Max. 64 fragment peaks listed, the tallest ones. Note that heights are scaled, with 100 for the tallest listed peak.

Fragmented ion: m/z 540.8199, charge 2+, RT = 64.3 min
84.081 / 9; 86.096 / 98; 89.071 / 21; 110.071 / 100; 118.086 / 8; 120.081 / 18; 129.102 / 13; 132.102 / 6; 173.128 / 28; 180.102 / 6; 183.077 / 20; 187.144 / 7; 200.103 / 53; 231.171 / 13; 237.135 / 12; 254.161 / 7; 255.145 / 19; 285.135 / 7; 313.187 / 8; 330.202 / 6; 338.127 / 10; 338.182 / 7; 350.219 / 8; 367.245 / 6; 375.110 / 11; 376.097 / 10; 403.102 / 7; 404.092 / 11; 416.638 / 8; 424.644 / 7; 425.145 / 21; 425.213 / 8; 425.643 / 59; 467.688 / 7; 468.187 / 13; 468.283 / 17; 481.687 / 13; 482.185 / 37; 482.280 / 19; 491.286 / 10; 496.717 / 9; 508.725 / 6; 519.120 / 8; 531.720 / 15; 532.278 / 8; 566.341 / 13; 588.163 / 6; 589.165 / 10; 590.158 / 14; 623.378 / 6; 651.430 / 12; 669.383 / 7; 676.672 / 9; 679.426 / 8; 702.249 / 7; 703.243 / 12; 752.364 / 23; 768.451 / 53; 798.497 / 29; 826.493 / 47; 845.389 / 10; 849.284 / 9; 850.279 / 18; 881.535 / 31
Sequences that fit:
1. AQLPRIFHV | 0.99
Modifications: none
Chemical formula: C51H81N15O11
Theoretical neutral mass: 1079.6240 Da
Share of listed intensity explained: 51%
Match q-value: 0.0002
Source protein: Phosphoenolpyruvate carboxykinase [GTP], mitochondrial (PCK2, Q16822)
Protein positions: 524-532
Annotated peaks: 118.086 y(1); 255.145 y(2); 768.451 y(6); 881.535 y(7); 200.103 b(2); 313.187 b(3); 566.341 b(5); 679.426 b(6); 826.493 b(7); 482.280 b(8)(2+); 237.135 y(2)-H2O; 183.077 b(2)-NH3; 651.430 a(6); 798.497 a(7); 254.161 int PR; 285.135 int FH; 367.245 int LPR; 86.096 imm L/I; 110.071 imm H; 120.081 imm F

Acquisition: Source species: Homo sapiens. Recorded for this sample: run type: fraction series; strain: SK-N-MC expressing HLA-A*02:01; material: cells; health: Ewing sarcoma; treatment: interferon gamma; dose: 100 IU/mL; time: 24 h; extract: HLA class I peptides (bb7.2 immunoprecipitation); fraction: 5. Measurement was carried out with no protease digestion. Instrument used: Orbitrap Fusion. Fragmentation used: HCD.